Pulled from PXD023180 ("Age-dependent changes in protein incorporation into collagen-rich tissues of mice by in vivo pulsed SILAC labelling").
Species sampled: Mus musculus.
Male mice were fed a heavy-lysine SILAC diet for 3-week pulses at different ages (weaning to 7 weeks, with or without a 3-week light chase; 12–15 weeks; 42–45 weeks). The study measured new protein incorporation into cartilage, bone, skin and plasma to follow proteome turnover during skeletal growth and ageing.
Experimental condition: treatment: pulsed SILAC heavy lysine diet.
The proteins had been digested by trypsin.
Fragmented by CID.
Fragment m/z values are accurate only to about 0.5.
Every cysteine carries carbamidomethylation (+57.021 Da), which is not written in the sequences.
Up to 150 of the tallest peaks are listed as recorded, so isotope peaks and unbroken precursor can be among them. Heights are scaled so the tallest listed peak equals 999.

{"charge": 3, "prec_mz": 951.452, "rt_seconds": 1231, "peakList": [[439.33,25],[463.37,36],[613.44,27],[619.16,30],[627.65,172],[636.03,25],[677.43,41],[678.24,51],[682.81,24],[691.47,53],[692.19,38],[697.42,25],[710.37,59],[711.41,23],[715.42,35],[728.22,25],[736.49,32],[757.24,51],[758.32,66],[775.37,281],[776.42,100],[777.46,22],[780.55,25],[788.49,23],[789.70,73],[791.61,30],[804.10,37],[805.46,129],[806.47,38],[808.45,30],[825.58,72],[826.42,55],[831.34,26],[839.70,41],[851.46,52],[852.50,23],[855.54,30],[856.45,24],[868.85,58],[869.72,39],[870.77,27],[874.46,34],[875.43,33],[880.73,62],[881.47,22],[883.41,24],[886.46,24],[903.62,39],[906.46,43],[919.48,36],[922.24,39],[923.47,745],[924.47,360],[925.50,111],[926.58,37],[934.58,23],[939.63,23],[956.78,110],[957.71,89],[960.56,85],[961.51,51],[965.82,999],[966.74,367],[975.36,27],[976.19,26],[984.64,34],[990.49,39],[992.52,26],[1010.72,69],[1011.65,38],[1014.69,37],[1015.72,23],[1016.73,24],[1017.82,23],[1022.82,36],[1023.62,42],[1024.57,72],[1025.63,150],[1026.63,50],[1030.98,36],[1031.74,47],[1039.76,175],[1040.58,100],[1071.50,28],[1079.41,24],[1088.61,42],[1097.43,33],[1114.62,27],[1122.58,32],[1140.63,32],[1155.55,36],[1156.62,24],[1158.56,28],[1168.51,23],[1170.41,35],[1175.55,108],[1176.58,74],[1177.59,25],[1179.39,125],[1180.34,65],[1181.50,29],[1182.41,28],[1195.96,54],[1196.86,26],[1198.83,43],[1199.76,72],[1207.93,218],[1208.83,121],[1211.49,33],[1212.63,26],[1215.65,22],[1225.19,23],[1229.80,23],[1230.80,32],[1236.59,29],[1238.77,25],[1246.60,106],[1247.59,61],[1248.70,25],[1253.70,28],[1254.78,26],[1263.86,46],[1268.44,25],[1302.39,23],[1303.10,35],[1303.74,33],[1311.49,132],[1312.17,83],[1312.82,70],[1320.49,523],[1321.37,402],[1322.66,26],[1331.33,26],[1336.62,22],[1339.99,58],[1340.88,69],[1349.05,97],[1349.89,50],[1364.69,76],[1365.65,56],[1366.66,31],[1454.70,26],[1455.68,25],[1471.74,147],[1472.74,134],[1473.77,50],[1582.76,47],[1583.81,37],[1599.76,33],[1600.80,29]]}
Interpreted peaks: 678.24 is y7 | 775.37 is y8 | 960.56 is y10 | 1175.55 is y12 | 1246.60 is y13 | 1471.74 is y15 | 1599.76 is y16 | 965.82 is y19++ | 1179.39 is y23++ | 1207.93 is y24++ | 805.46 is y24+++ | 1320.49 is y26++ | 439.33 is b4 | 808.45 is b8 | 923.47 is b9 | 1097.43 is b11 | 1253.70 is b12 | 627.65 is b12++ | 1039.76 is b20++ | 992.52 is b10-H2O | 776.42 is y8 13C | 924.47 is b9 13C | 961.51 is y10 13C | 1176.58 is y12 13C | 1247.59 is y13 13C | 1254.78 is b12 13C | 1472.74 is y15 13C | 1600.80 is y16 13C
Matches:
#1 GRPQGPSQDSSRQPQASQGQPSQSGSGR (confidence 0.98)
Modifications: none
Intensity explained: 45%
Bond coverage: 13 of 27
Source protein: Filaggrin family member 2 (Flg2, A0AAA9WWH7)
Neutral mass: 2851.334 Da
Order not shown by the fragments: G1-R2, P3-Q4, P6-Q8, P14-Q15, S17-Q18, G19-Q20, S22-R28